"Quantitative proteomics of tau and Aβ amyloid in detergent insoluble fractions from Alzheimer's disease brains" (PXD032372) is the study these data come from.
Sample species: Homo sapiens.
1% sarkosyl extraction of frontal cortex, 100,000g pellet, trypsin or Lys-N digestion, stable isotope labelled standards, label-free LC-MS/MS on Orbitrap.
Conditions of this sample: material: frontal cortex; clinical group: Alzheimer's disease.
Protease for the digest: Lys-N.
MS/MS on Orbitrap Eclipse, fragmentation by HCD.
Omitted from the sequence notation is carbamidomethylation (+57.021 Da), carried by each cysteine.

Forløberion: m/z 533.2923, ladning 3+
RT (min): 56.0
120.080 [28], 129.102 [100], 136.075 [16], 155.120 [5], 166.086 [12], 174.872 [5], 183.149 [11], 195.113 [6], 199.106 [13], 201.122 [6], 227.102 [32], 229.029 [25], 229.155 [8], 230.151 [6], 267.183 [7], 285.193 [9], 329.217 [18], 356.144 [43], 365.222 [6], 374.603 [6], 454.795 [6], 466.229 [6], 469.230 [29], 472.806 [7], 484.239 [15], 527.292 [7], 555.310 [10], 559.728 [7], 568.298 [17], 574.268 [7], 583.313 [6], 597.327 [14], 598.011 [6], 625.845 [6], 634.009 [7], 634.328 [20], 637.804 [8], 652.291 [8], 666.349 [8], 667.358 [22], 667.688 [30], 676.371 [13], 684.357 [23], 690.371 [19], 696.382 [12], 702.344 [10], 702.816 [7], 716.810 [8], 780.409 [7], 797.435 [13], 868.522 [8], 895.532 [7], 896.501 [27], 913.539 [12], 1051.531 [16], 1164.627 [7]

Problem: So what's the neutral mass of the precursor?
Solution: First m/z − 1.00728, then × 3: 1596.855 Da.

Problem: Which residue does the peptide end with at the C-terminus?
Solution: Residue: serine (S).

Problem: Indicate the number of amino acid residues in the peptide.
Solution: The peptide is 14 residues long.

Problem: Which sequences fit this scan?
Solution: KTVPEELVKPEELS, probability 99%

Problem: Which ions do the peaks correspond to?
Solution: 896.501 [b8], 684.357 [b6], 690.371 [b12++], 329.217 [b3], 797.435 [b7], 555.310 [b5], 666.349 [b6-H2O], 780.409 [b7-NH3], 574.268 [y5], 527.292 [parent-H2O+++], 625.845 [b11++], 201.122 [y2-H2O], 230.151 [b2]